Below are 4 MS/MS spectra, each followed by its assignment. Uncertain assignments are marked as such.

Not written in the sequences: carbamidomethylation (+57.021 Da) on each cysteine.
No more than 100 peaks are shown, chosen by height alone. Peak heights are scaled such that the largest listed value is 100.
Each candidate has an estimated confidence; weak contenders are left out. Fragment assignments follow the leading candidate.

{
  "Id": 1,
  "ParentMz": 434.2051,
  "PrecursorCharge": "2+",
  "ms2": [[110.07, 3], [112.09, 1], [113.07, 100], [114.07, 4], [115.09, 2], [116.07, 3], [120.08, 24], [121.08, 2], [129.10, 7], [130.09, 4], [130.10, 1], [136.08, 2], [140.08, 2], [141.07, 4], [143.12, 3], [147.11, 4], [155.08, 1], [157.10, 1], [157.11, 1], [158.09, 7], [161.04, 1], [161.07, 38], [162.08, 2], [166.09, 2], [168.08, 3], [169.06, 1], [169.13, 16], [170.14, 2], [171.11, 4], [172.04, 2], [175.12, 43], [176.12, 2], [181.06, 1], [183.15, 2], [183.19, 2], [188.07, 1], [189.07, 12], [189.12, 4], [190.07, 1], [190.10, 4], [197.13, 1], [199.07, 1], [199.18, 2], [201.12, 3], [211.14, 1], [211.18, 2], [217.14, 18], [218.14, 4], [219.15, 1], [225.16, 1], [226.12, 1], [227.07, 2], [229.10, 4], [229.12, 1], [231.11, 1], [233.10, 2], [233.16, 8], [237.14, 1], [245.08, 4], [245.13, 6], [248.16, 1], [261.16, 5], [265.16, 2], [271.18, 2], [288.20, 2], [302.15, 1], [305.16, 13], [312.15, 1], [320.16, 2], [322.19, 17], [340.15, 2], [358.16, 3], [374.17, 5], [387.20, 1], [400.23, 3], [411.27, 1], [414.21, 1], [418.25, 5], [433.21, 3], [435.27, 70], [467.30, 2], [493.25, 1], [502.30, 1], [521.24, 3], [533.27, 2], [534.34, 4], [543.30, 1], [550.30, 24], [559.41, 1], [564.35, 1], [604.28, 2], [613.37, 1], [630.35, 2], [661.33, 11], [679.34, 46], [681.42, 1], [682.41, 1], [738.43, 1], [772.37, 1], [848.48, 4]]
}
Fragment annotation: 679.34 [y5] | 175.12 [y1] | 161.07 [a2] | 120.08 [immonium F] | 550.30 [y4] | 322.19 [y2] | 305.16 [y2-17] | 189.07 [b2] | 661.33 [y5-18] | 233.16 [internal LF-28] | 158.09 [y1-17] | 261.16 [internal LF] | 418.25 [y3-17] | 245.08 [internal ED] | 358.16 [internal EDL] | 201.12 [internal DL-28] | 121.08 [immonium F M+1] | 162.08 [a2 M+1] | 533.27 [y4-17] | 340.15 [internal EDL-18] | 227.07 [internal ED-18] | 176.12 [y1 M+1] | 112.09 [immonium R-17] | 229.12 [internal DL] | 157.11 [y1-18] | 190.07 [b2 M+1]
Top hit: GMEDLFR
Estimated confidence: 45%

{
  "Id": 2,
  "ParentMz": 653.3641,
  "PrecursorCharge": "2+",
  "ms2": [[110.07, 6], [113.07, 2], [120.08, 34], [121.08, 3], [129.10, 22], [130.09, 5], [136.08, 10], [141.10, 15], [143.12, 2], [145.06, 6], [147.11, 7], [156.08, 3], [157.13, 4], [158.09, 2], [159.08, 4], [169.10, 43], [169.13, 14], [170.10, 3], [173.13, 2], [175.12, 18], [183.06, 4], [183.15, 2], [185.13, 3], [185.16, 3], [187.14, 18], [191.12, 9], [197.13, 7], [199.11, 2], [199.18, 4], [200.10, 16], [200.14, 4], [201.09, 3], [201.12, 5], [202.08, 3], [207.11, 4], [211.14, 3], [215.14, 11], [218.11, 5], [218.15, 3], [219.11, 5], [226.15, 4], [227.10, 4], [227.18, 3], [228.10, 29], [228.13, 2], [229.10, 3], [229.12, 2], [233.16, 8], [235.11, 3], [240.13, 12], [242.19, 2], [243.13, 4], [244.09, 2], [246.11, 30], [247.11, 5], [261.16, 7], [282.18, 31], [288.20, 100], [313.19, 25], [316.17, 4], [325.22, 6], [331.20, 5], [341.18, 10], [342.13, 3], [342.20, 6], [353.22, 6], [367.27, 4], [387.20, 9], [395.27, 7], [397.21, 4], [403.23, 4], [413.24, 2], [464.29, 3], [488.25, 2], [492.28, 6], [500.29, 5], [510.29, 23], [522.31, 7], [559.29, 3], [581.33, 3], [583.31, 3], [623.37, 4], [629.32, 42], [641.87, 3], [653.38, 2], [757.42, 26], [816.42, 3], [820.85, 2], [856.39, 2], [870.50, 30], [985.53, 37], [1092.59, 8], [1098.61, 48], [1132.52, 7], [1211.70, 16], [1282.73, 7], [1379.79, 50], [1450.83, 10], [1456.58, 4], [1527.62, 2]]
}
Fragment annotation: no assignments
Top hit: unassigned

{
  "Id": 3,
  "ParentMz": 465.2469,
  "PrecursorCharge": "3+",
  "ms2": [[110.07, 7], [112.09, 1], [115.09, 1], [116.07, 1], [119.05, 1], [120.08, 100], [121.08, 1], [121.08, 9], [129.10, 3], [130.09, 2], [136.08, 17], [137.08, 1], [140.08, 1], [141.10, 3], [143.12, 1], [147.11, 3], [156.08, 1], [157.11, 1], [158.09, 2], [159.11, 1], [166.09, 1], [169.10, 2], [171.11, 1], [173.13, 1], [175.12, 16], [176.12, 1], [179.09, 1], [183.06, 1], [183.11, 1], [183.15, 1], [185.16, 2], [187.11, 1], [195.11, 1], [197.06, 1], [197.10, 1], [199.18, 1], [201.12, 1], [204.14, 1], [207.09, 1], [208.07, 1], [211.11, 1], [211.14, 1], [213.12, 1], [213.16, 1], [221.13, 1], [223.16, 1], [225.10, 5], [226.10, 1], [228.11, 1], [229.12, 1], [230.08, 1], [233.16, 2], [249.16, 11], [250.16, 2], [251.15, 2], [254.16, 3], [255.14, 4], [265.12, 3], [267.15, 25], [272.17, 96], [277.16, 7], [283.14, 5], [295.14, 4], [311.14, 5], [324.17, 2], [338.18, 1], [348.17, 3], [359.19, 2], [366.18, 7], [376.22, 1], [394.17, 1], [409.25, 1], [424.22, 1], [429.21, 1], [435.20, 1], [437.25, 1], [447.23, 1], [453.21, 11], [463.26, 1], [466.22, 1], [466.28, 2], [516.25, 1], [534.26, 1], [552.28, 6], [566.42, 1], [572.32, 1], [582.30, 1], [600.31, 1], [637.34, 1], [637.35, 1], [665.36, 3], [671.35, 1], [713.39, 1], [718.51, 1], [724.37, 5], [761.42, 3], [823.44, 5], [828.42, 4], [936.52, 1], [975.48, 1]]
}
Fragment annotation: no assignments
Top hit: none found

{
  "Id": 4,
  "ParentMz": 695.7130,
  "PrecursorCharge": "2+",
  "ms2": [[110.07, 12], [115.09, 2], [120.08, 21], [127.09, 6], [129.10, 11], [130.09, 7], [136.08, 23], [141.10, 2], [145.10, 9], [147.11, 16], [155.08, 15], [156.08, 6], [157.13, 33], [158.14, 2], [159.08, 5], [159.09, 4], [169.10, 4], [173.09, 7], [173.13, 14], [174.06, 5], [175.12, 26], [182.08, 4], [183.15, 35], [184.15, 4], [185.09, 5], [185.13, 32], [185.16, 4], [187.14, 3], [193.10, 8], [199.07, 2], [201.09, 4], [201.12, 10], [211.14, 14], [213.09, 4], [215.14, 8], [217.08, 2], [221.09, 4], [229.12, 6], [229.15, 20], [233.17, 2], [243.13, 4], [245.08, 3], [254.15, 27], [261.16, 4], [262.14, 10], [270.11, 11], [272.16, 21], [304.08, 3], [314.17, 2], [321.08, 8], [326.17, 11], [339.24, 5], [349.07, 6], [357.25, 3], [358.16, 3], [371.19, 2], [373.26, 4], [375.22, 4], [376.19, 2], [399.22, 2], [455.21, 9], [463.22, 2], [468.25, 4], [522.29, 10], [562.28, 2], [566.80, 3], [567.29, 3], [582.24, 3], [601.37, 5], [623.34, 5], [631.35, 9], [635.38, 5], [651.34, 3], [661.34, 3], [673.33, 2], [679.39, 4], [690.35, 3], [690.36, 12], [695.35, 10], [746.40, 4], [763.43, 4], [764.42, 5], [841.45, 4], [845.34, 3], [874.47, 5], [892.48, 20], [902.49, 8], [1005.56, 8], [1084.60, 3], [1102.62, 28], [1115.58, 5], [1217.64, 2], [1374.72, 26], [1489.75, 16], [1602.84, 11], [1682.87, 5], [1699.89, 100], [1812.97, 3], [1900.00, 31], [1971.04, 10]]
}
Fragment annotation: no assignments
Top hit: not identified

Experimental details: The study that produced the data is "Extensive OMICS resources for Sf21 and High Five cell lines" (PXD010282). The study covers Spodoptera frugiperda and Trichoplusia ni. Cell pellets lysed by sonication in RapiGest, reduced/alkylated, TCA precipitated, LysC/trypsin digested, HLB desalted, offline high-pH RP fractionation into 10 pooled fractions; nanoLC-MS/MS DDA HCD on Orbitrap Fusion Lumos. The proteins were cleaved with trypsin. Fragments with a clear isotope pattern were recalculated as singly charged ions.